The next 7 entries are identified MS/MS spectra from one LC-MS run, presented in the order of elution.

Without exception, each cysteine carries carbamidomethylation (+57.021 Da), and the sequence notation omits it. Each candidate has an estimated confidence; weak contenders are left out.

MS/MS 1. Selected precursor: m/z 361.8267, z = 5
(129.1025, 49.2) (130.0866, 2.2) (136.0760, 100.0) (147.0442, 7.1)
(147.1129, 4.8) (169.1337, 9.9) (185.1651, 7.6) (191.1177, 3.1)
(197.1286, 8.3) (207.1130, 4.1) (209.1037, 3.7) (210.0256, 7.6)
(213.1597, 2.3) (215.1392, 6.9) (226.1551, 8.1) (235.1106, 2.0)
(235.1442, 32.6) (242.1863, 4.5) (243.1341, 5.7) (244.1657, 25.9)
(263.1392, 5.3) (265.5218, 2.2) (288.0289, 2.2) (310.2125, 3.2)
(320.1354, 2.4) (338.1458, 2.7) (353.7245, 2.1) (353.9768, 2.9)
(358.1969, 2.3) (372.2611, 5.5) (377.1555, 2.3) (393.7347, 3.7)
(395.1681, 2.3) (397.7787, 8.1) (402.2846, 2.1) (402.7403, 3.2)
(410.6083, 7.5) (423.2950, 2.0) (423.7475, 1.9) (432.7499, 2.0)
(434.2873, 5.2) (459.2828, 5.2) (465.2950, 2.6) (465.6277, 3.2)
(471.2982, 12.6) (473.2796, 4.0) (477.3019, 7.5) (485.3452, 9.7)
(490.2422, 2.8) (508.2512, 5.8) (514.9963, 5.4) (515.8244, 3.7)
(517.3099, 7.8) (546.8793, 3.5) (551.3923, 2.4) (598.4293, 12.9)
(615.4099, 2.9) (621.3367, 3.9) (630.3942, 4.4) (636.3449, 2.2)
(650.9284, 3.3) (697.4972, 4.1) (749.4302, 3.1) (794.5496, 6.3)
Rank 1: YVLEAHGLKPVILKPK (prob. 99%)
Bond coverage: 12 of 15; Protein match: Histidine ammonia-lyase (HAL, P42357); Neutral mass: 1804.097 Da
Explained peaks: y1 147.1129; y2 244.1657; y3 372.2611; y4 485.3452; y5 598.4293; y6 697.4972; y7 794.5496; y7^2 397.7787; y7^3 265.5218; y10^2 546.8793; y11^2 615.4099; y11^3 410.6083; y12^2 650.9284; y12^3 434.2873; y13^3 477.3019; y14^3 514.9963; b2 263.1392; y1-H2O 129.1025; y1-NH3 130.0866; y2-H2O 226.1551; a2 235.1442; int(PV-CO) 169.1337; int(VL-CO) 185.1651; int(PV) 197.1286; int(AH) 209.1037; int(VL) 213.1597; int(LE-CO) 215.1392; int(LK) 242.1863; int(LE) 243.1341; int(PVI) 310.2125; int(EAH-H2O) 320.1354; int(EAH) 338.1458; int(EAHG) 395.1681; int(PVIL) 423.2950; int(PVILK) 551.3923; Y immonium 136.0760

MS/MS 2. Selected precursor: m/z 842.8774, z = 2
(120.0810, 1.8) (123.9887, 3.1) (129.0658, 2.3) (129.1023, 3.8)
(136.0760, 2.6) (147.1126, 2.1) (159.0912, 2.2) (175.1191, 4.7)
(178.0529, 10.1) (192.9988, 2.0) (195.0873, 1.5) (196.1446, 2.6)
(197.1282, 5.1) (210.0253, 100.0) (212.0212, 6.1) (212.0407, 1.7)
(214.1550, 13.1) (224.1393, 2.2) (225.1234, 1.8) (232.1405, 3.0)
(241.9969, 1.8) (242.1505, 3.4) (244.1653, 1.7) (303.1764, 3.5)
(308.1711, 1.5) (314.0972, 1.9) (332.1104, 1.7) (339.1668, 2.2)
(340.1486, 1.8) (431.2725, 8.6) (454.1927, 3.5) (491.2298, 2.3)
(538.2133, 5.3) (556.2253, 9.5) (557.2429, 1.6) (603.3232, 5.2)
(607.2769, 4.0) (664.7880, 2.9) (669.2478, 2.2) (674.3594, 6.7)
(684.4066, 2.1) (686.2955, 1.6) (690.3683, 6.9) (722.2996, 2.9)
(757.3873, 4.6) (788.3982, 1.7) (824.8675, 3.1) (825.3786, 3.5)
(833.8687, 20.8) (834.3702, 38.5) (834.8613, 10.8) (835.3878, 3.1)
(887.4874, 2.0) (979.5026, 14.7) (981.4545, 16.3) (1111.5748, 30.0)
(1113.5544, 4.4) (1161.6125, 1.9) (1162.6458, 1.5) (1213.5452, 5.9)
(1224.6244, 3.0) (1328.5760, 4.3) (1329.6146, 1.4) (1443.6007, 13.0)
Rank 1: QIDDTMFCAGDKAGR (prob. 99%)
Bond coverage: 10 of 14; Protein match: Kallikrein-5 (KLK5, Q9Y337); Neutral mass: 1683.740 Da
Explained peaks: y1 175.1191; y2 232.1405; y3 303.1764; y4 431.2725; y6 603.3232; y7 674.3594; y9 981.4545; y9^2 491.2298; y11 1213.5452; y11^2 607.2769; y12 1328.5760; y12^2 664.7880; y13 1443.6007; y13^2 722.2996; b2 242.1505; b2-H2O 224.1393; b2-NH3 225.1234; b3-H2O 339.1668; b3-NH3 340.1486; b4-H2O 454.1927; b5-NH3 556.2253; a2 214.1550; parent-H2O^2 833.8687; parent-NH3^2 834.3702; int(AG) 129.0658; int(DDT-H2O) 314.0972; int(DDT) 332.1104; F immonium 120.0810

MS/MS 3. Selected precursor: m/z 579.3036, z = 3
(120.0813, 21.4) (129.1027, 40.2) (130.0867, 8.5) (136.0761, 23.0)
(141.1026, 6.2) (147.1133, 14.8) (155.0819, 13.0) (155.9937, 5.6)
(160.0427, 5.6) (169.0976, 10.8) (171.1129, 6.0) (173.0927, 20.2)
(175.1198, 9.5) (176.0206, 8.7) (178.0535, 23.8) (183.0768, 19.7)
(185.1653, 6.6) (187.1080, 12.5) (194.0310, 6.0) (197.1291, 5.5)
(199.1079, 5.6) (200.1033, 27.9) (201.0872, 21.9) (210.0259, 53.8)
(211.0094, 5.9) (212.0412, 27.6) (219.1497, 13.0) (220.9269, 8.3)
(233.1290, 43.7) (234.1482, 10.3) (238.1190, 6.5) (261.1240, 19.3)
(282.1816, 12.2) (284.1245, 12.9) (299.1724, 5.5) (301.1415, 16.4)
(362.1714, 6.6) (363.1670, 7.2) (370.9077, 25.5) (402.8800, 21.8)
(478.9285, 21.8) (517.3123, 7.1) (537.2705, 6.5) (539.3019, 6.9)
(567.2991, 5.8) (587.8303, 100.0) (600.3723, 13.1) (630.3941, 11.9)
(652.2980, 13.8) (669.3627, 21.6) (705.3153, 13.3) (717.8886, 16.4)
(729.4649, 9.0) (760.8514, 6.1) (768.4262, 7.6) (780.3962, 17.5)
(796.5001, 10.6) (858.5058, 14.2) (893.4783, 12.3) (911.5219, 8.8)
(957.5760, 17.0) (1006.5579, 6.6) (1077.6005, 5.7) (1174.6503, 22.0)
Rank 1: EATPYPALIKDTAMSK (prob. 99%)
Bond coverage: 12 of 15; Protein match: Insulin-degrading enzyme (IDE, P14735); Neutral mass: 1734.889 Da
Explained peaks: y1 147.1133; y2 234.1482; y5 537.2705; y6 652.2980; y7 780.3962; y8 893.4783; y9 1006.5579; y10 1077.6005; y10^2 539.3019; y11 1174.6503; y11^2 587.8303; y12^2 669.3627; y13^2 717.8886; y13^3 478.9285; b2 201.0872; y1-H2O 129.1027; y1-NH3 130.0867; b2-H2O 183.0768; b3-H2O 284.1245; a2 173.0927; int(PAL) 282.1816; int(TPY) 362.1714; Y immonium 136.0761

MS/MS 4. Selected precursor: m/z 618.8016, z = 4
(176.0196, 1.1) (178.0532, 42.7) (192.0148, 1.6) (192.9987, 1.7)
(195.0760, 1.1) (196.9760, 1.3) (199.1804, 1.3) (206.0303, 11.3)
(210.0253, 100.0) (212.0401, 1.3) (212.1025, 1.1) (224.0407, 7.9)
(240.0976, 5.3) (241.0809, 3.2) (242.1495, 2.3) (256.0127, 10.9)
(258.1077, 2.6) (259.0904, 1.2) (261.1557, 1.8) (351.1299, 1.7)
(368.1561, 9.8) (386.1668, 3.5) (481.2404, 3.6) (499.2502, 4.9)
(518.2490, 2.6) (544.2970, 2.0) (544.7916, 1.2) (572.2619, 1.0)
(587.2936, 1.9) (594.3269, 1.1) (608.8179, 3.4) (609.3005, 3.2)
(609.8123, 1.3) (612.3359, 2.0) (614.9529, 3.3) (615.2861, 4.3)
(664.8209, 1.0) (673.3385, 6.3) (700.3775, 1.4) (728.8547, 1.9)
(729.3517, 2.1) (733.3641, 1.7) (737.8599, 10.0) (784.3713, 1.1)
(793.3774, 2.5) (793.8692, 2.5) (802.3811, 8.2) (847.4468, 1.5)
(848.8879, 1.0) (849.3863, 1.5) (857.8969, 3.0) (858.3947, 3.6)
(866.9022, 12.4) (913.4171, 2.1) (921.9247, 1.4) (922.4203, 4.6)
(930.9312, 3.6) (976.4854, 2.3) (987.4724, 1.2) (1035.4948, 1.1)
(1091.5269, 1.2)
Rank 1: EQQLLQEEEEELQREEREK (prob. 99%)
Bond coverage: 10 of 18; Protein match: Trichohyalin (TCHH, Q07283); Neutral mass: 2471.177 Da
Explained peaks: y8^2 544.2970; y9^2 608.8179; y10^2 673.3385; y11^2 737.8599; y12^2 802.3811; y13^2 866.9022; y14^2 930.9312; y15^2 987.4724; b2 258.1077; b3 386.1668; b4 499.2502; b5 612.3359; y10-NH3^2 664.8209; y11-H2O^2 728.8547; y11-NH3^2 729.3517; y12-H2O^2 793.3774; y12-NH3^2 793.8692; y13-H2O^2 857.8969; y13-NH3^2 858.3947; y14-H2O^2 921.9247; y14-NH3^2 922.4203; y16-NH3^2 1035.4948; b2-H2O 240.0976; b2-NH3 241.0809; b3-H2O 368.1561; b4-H2O 481.2404; b5-H2O 594.3269

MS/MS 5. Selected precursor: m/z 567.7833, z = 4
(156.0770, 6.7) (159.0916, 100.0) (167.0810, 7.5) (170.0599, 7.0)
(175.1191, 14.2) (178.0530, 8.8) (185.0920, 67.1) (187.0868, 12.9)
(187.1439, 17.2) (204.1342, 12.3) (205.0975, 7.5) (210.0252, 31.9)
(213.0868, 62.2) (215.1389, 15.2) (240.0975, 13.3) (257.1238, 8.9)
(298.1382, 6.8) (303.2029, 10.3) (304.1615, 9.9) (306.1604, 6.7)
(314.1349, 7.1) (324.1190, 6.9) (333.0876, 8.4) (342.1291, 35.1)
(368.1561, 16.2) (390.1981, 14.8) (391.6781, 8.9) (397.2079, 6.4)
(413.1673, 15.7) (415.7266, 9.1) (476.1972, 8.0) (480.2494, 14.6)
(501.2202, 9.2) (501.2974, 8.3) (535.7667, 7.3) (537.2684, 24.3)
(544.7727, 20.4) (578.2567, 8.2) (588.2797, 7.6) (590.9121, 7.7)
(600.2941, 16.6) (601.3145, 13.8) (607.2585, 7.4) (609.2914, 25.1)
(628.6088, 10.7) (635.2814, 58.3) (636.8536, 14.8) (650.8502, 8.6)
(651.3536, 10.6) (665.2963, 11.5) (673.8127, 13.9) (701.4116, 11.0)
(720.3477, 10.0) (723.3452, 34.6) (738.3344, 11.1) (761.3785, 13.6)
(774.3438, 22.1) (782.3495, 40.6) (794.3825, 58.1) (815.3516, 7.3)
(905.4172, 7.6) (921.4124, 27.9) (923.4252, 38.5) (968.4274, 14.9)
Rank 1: KMVAASIKDGEAVWFGCDVGK (prob. 90%)
Bond coverage: 7 of 20; Protein match: Bleomycin hydrolase (BLMH, Q13867); Neutral mass: 2267.104 Da
Explained peaks: y2 204.1342; y3 303.2029; y5 578.2567; y6 635.2814; y7 782.3495; y7^2 391.6781; y8 968.4274; b12^2 601.3145; b13^2 650.8502; int(GCD) 333.0876; W immonium 159.0916; b13^2 M+1 651.3536

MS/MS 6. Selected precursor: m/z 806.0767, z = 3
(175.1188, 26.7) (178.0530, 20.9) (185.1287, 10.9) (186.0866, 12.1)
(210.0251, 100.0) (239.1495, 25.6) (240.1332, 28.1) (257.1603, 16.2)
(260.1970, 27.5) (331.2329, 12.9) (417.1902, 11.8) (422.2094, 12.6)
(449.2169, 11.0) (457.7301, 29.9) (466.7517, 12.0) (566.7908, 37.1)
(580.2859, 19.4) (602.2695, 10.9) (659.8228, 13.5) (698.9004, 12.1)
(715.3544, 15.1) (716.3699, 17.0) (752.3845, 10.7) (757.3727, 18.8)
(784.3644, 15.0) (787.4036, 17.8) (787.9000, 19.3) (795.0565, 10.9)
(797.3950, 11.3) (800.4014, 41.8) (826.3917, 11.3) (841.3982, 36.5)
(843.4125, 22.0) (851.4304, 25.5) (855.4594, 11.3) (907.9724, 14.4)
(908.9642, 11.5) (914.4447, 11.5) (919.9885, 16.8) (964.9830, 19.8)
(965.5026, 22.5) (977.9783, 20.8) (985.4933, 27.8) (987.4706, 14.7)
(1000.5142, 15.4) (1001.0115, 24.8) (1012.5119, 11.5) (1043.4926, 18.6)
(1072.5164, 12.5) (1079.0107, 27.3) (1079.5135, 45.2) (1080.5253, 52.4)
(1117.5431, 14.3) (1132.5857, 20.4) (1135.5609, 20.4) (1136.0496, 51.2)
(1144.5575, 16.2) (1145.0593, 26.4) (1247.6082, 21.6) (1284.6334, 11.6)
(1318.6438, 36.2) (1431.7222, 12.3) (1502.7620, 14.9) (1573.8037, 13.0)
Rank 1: KQCANLQAAIADAEQRGEMALK (prob. 99%)
Bond coverage: 16 of 21; Neutral mass: 2415.208 Da
Explained peaks: y2 260.1970; y3 331.2329; y8^2 466.7517; y10 1132.5857; y10^2 566.7908; y11 1247.6082; y12 1318.6438; y12^2 659.8228; y13 1431.7222; y13^2 716.3699; y14 1502.7620; y15 1573.8037; y15^2 787.4036; y16^2 851.4304; y17^2 907.9724; y19^2 1000.5142; y20^2 1080.5253; y21^2 1144.5575; b2 257.1603; b3 417.1902; b5 602.2695; b6 715.3544; b7 843.4125; b7^2 422.2094; b8 914.4447; b8^2 457.7301; b9 985.4933; b12 1284.6334; b18^2 977.9783; b19^2 1043.4926; b20^2 1079.0107; b21^2 1135.5609; y21-NH3^2 1136.0496; b2-H2O 239.1495; b2-NH3 240.1332; b7-NH3 826.3917; b8-NH3^2 449.2169; parent-NH3^3 800.4014; int(AI) 185.1287; int(AN) 186.0866; y15^2 M+1 787.9000; y19^2 M+1 1001.0115; b20^2 M+1 1079.5135; y21^2 M+1 1145.0593

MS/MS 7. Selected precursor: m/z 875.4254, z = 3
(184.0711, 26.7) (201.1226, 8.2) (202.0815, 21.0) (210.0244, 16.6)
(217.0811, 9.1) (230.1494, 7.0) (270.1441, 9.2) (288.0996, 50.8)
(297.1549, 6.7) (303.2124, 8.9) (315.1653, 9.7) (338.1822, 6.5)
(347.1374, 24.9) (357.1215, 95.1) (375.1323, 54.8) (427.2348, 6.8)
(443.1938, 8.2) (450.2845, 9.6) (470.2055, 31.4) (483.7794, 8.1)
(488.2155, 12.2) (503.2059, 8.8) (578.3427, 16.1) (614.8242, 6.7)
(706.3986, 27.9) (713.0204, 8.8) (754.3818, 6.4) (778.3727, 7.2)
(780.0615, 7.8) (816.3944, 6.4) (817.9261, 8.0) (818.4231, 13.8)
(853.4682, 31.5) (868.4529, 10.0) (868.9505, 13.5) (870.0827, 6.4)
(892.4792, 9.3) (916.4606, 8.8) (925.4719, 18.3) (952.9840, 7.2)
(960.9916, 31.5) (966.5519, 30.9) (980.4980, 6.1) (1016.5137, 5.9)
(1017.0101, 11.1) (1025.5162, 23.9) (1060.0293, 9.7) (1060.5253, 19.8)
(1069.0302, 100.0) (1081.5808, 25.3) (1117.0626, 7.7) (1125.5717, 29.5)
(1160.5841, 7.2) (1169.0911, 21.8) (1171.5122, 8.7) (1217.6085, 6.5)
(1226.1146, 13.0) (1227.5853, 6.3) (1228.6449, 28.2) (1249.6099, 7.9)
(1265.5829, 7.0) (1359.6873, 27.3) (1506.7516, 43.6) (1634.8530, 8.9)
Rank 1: [Acetyl]-MNSLSEANTKFMFDLFQQFRK (prob. 99%)
Bond coverage: 19 of 20; Neutral mass: 2623.254 Da
Explained peaks: y2 303.2124; y3 450.2845; y4 578.3427; y5 706.3986; y6 853.4682; y6^2 427.2348; y7 966.5519; y7^2 483.7794; y8 1081.5808; y9 1228.6449; y9^2 614.8242; y10 1359.6873; y11 1506.7516; y12 1634.8530; y12^2 817.9261; y13^2 868.4529; y14^2 925.4719; y15^2 960.9916; y16^2 1025.5162; y17^2 1069.0302; y18^2 1125.5717; y19^2 1169.0911; y20^2 1226.1146; b2 288.0996; b3 375.1323; b4 488.2155; b11 1265.5829; y14-H2O^2 916.4606; y16-H2O^2 1016.5137; y16-NH3^2 1017.0101; y17-H2O^2 1060.0293; y17-NH3^2 1060.5253; y18-NH3^2 1117.0626; y19-NH3^2 1160.5841; y20-NH3^2 1217.6085; b3-H2O 357.1215; b4-H2O 470.2055; a3 347.1374; int(NS-H2O) 184.0711; int(SL) 201.1226; int(NS) 202.0815; int(SE) 217.0811; int(TK) 230.1494; int(NSL-H2O) 297.1549; int(NSL) 315.1653; y12^2 M+1 818.4231; y13^2 M+1 868.9505

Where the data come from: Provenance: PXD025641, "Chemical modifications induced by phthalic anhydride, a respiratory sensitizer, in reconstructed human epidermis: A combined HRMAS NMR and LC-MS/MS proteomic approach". In terms of species, the sample is from Homo sapiens. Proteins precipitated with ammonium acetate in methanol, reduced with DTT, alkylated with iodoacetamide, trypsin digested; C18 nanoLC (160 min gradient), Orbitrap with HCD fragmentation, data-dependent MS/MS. Peptides were produced with trypsin as the protease. Instrument of acquisition: Q Exactive HF.